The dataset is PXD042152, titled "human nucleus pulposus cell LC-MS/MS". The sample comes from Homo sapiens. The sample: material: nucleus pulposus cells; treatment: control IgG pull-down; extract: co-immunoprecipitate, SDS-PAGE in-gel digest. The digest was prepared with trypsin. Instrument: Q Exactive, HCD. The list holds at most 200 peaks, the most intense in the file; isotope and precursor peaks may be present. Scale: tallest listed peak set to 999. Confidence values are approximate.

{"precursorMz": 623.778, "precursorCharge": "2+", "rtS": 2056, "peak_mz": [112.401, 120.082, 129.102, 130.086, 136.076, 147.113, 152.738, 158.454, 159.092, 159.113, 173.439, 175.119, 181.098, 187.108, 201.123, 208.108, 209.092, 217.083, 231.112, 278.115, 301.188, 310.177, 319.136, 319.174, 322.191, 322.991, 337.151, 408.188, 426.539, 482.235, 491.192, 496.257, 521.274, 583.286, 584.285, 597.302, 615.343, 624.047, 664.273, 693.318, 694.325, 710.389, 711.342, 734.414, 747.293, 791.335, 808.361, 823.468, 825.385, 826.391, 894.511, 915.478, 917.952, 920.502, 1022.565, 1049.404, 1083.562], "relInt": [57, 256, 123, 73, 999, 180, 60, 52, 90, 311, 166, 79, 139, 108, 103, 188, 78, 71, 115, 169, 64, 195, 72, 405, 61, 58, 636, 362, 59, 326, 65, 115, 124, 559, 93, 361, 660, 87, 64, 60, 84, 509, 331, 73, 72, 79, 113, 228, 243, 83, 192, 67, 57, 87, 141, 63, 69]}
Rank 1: [Gln->pyro-Glu]-QFYNQTYGSR, 0.99
Molecular formula: C56H75N15O18; Intensity explained: 35%; Backbone bonds with an ion: 6 of 9; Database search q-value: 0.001; Observed mass: 1245.541 Da; Order taken from the database: Q1-Y3, G8-S9
Annotation: 120.082 (imm F), 136.076 (imm Y), 175.119 (y1), 231.112 (a2), 319.174 (y3), 482.235 (y4), 583.286 (y5), 584.285 (y5 iso1), 664.273 (b5), 711.342 (y6), 808.361 (y7-NH3), 825.385 (y7), 826.391 (y7 iso1)
Likely also present: QPQAIITWYK, 2+, precursor 624.34. Ions: 147.113 (y1), 310.177 (y2), 496.257 (y3), 597.302 (y4), 710.389 (y5), 823.468 (y6), 894.511 (y7), 1022.565 (y8)